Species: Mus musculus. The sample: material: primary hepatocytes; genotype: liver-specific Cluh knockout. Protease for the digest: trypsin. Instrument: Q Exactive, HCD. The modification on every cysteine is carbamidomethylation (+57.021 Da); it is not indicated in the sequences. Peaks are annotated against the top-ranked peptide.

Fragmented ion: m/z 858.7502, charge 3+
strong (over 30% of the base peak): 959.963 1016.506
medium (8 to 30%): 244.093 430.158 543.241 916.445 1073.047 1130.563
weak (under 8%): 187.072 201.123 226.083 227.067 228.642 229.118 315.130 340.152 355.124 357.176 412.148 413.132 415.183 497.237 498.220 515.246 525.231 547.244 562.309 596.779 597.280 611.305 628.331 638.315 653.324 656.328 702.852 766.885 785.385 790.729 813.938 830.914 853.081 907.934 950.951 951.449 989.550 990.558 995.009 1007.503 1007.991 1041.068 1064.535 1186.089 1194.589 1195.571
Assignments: y(5) = 562.309, y(9)^2 = 547.244, y(10)^2 +V = 596.779, y(11)^2 +L = 653.324, y(12)^2 +V = 702.852, y(13)^2 +Q = 766.885, y(14)^2 +Q = 830.914, y(16)^2 +NG = 916.445, y(17)^2 +S = 959.963, y(18)^2 +I = 1016.506, y(19)^2 +L = 1073.047, y(20)^2 +D = 1130.563, y(21)^2 +Q = 1194.589, b(2) +GE = 187.072, b(3) +Q = 315.130, b(4) +D = 430.158, b(5) +L = 543.241, b(6) +I = 656.328, y(16)-NH3^2 = 907.934, y(17)-H2O^2 = 950.951, y(17)-NH3^2 = 951.449, y(18)-H2O^2 = 1007.503, y(18)-NH3^2 = 1007.991, y(19)-NH3^2 = 1064.535, b(4)-H2O = 412.148, b(4)-NH3 = 413.132, b(5)-H2O = 525.231, b(6)-H2O = 638.315, a(5) = 515.246, a(6) = 628.331, precursor-NH3^3 = 853.081, int. IS = 201.123, int. DL = 229.118, int. QD = 244.093, int. QDL = 357.176, y(10)^2 M+1 = 597.280
Putative IDs: {"GEQDLISNGQQVLVCNQEGSSRR": "firm"}
Source protein: ATP-dependent (S)-NAD(P)H-hydrate dehydratase (Naxd, Q9CZ42); Protein positions: 243-265